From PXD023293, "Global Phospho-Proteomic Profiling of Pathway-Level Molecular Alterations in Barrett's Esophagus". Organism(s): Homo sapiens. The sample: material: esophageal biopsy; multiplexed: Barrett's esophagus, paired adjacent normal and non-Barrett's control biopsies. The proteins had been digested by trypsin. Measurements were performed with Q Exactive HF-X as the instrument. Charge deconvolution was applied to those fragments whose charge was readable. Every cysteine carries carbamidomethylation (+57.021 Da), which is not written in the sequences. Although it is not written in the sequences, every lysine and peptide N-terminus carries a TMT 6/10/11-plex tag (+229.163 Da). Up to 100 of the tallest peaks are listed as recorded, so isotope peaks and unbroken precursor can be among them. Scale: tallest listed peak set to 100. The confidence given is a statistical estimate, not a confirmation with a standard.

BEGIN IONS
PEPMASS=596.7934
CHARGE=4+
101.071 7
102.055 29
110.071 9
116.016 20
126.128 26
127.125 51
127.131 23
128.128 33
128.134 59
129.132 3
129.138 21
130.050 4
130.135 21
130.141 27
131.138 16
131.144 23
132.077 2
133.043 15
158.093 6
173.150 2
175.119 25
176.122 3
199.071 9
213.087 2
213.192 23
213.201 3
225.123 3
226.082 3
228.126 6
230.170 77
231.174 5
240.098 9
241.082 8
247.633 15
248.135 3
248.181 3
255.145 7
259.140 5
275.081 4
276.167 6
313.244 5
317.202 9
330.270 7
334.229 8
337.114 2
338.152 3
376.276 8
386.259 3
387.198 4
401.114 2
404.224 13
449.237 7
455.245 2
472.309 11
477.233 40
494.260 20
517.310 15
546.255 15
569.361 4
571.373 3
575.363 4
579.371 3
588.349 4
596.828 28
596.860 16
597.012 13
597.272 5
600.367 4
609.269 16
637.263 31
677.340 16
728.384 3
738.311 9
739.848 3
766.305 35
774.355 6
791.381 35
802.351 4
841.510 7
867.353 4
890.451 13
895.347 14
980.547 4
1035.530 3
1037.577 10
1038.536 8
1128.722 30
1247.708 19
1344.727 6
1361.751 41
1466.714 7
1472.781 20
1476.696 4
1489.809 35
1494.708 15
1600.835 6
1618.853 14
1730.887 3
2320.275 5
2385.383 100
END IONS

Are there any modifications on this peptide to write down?
The answer is no.

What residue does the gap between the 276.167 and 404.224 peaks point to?
A difference of 128.057 is observed; it matches glutamine (Q), residue mass 128.059.

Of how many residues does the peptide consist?
The peptide has 15 residues.

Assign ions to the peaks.
y1 +R at 175.12 | y2 +T at 276.17 | y3 +Q at 404.22 | y4 +L at 517.31 | y5 +C at 677.34 | y6 +N at 791.38 | y7 +V at 890.45 | y8 +K at 1247.71 | y9 +N at 1361.75 | y10 +Q at 1489.81 | y11 +E at 1618.85 | b1 +S at 317.20 | b2 +C at 477.23 | b3 +C at 637.26 | b4 +E at 766.31 | b5 +E at 895.35 | b8 +QNK at 1494.71 | y1-NH3 at 158.09 | y2-NH3 at 259.14 | y3-NH3 at 387.20 | y6-NH3 at 774.36 | y9-NH3 at 1344.73 | y10-NH3 at 1472.78 | y11-H2O at 1600.84 | b8-H2O at 1476.70 | a2 at 449.24 | a3 at 609.27 | a4 at 738.31 | a5 at 867.35 | a8 at 1466.71 | internal-NC at 275.08 | internal-NK at 472.31 | internal-NKV at 571.37 | internal-QNK at 600.37 | Q immonium at 101.07 | E immonium at 102.06 | C(cam) immonium at 133.04 | cleaved tag at 230.17 | reporter at 126.13 | reporter at 127.13 | reporter at 127.13 | reporter at 128.13 | reporter at 128.13 | reporter at 129.13 | reporter at 129.14 | reporter at 130.14 | reporter at 130.14 | reporter at 131.14 | reporter at 131.14 | y1 13C at 176.12 | cleaved tag 13C at 231.17

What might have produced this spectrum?
SCCEEQNKVNCLQTR - near certain

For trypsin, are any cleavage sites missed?
1 missed, following K8.

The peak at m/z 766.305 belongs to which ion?
The ion at m/z 766.305 is b4, corresponding to the first 4 residues (SCCE), charge 1+.